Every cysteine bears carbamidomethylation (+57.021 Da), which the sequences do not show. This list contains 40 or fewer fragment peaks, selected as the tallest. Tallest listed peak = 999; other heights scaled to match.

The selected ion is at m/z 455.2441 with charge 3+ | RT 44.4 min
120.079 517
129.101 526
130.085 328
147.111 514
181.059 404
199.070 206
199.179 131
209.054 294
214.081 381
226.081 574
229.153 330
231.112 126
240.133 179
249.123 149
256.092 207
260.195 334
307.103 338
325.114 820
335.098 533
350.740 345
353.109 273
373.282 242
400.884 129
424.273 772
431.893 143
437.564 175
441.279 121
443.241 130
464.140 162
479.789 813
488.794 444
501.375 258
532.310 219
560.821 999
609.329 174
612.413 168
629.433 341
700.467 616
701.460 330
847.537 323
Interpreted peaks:
120.079 F immonium
129.101 y1-18
130.085 y1-17
147.111 y1
226.081 b2-18
260.195 y2
350.740 y6^2
373.282 y3
424.273 y7^2
441.279 internal-AQKL
479.789 y8-18^2
488.794 y8^2
501.375 y4
532.310 y9^2
560.821 y10^2
609.329 y11-17^2
612.413 y5-17
629.433 y5
700.467 y6
847.537 y7
Sequence: ENGSEFAQKLLK
Estimated probability: 99%
Chemical formula: C60H98N16O20; Calculated mass: 1362.7143 Da; Error: -2.8 ppm; Intensity explained: 61%; Stretches of unproven order: E1-N2

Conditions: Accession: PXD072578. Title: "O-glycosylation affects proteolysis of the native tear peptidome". The sample was prepared from Homo sapiens. Sample details: material: tear fluid; extract: endogenous peptides (10 kDa filtrate). No protease digestion was performed before the peptides were measured. Instrument: Orbitrap Eclipse (fragmentation by HCD).